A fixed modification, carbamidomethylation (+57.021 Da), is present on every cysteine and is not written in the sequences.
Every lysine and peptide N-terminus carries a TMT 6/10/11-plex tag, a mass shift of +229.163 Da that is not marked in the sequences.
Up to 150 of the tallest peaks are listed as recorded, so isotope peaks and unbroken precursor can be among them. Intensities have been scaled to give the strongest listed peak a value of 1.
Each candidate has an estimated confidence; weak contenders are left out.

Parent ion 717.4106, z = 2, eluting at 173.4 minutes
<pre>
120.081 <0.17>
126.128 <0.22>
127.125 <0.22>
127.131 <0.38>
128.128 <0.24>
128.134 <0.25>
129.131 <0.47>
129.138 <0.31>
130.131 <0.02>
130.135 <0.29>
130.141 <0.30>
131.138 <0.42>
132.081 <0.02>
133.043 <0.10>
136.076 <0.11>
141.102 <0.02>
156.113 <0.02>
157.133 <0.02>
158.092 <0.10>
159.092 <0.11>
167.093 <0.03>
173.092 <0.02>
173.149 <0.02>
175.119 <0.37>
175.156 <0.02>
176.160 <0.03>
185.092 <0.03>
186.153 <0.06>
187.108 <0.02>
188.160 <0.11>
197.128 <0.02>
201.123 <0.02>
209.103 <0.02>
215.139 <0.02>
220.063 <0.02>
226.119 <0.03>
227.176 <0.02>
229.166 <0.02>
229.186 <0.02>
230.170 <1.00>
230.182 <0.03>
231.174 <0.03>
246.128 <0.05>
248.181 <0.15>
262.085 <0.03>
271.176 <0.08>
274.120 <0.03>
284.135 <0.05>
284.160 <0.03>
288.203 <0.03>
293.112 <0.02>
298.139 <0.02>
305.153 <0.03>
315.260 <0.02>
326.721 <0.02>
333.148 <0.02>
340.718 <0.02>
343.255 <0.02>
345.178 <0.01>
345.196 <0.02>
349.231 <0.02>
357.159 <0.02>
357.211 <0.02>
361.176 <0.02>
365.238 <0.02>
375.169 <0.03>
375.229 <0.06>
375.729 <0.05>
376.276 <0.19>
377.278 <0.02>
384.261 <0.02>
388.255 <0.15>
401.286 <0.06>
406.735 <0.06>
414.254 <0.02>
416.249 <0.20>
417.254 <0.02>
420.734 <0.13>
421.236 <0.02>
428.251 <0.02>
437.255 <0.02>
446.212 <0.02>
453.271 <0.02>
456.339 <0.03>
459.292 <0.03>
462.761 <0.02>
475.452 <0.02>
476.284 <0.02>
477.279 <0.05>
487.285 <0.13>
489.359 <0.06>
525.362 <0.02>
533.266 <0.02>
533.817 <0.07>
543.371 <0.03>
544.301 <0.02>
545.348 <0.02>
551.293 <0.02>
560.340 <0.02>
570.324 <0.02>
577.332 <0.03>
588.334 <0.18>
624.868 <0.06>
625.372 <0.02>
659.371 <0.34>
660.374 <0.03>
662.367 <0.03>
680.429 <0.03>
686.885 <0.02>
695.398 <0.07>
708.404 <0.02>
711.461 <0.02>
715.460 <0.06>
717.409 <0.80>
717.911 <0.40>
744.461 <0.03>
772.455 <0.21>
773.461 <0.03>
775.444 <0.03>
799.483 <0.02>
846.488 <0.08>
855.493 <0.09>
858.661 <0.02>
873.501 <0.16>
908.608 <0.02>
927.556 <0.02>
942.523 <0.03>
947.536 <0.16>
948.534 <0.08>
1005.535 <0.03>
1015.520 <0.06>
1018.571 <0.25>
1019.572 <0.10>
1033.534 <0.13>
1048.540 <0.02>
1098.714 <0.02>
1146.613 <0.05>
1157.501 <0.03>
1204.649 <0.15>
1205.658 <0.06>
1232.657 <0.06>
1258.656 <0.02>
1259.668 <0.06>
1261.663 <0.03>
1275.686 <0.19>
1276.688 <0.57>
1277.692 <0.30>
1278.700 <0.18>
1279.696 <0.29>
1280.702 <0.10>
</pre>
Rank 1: WATALTCLLR, probability 0.99
PTMs: only the fixed ones; Monoisotopic mass: 1432.8063 Da; Precursor mass error: +0.2 ppm; Explained intensity: 64%; Bond coverage: 9 of 9; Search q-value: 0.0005; From protein: Sphingosine kinase 2 (SPHK2, Q9NRA0); Residues: 153-162; Observed mass: 1432.807 Da; Order taken from the database: none
Peak annotations:
126.128 → reporter
127.125 → reporter
127.131 → reporter
128.128 → reporter
128.134 → reporter
129.131 → reporter
129.138 → reporter
130.131 → reporter
130.135 → reporter
130.141 → reporter
131.138 → reporter
133.043 → Imm-C(cam)
158.092 → y1-NH3
159.092 → Imm-W
175.119 → y1
230.170 → whole tag
231.174 → whole tag isotope
271.176 → y2-NH3
288.203 → y2
357.159 → LTC-H2O internal
357.211 → ATAL internal
375.169 → LTC internal
384.261 → y3-NH3
388.255 → a1
401.286 → y3
416.249 → b1
417.254 → b1 isotope
459.292 → a2
487.285 → b2
560.340 → a3
570.324 → b3-H2O
588.334 → b3
659.371 → b4
660.374 → b4 isotope
662.367 → y5
708.404 → prec-H2O++
717.409 → prec++
717.911 → prec++ isotope
744.461 → a5
772.455 → b5
773.461 → b5 isotope
775.444 → y6
846.488 → y7
855.493 → b6-H2O
873.501 → b6
947.536 → y8
948.534 → y8 isotope
1005.535 → a7
1015.520 → b7-H2O
1018.571 → y9
1019.572 → y9 isotope
1033.534 → b7
1146.613 → b8

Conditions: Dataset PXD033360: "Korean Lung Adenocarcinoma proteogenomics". The sample originates from Homo sapiens. Sample conditions: material: lung tissue; clinical group: never-smoker lung adenocarcinoma without EGFR or ALK alteration; extract: tryptic peptides, high-pH reversed-phase fraction, global proteome; fraction: 7. The protease used was trypsin. Instrument: Q Exactive; fragmentation: HCD.